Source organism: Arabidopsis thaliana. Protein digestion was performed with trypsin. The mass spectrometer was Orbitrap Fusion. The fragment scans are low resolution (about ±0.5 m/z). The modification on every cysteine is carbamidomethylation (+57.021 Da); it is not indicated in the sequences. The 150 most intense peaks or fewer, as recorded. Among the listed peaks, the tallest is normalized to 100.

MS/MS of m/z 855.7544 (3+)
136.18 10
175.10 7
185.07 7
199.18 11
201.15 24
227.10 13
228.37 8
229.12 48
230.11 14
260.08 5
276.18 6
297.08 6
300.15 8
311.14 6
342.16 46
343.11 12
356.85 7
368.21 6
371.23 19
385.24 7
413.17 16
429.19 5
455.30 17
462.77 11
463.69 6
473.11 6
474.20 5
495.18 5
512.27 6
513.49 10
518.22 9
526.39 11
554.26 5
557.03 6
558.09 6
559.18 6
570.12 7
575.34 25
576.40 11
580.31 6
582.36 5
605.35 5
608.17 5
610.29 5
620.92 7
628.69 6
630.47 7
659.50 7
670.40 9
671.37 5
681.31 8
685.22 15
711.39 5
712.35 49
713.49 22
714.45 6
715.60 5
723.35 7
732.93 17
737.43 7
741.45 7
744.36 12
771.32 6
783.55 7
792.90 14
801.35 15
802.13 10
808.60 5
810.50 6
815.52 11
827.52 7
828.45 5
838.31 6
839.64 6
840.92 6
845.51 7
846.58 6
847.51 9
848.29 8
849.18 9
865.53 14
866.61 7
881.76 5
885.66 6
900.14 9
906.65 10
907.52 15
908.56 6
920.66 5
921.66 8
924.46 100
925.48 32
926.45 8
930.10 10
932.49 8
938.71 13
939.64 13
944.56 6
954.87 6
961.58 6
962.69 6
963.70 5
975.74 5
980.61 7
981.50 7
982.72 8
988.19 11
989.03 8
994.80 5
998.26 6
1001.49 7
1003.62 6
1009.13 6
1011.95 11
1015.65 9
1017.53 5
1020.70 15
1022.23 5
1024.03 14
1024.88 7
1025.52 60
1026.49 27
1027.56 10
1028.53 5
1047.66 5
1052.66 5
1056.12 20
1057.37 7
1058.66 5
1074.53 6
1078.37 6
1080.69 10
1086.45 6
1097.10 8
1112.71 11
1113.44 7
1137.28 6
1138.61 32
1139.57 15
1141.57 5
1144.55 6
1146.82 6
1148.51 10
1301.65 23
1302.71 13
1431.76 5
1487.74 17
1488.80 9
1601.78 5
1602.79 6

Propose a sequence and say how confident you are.
DIILAYM(ox)QNGEYLTPDHGFPVR
Reliability: very high
Next best: -

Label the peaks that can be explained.
ion	m/z
imm(Y)	136.18
y1	175.10
a2	201.15
b2	229.12
b3	342.16
y3	371.23
b4	455.30
y8^2	462.77
y9^2	513.49
y4	518.22
b5	526.39
y5	575.34
y5 iso1	576.40
y6	712.35
y6 iso1	713.49
y13^2	744.36
y14^2	801.35
y7	827.52
y15^2	865.53
y8-17	907.52
y8-17 iso1	908.56
y8	924.46
y8 iso1	925.48
y16-18^2	930.10
b18-18^2	1015.65
y17^2	1020.70
y9	1025.52
y9 iso1	1026.49
y18^2	1056.12
y19^2	1112.71
y10	1138.61
y10 iso1	1139.57
y11	1301.65
y11 iso1	1302.71
y13	1487.74
y13 iso1	1488.80
y14	1601.78
y14 iso1	1602.79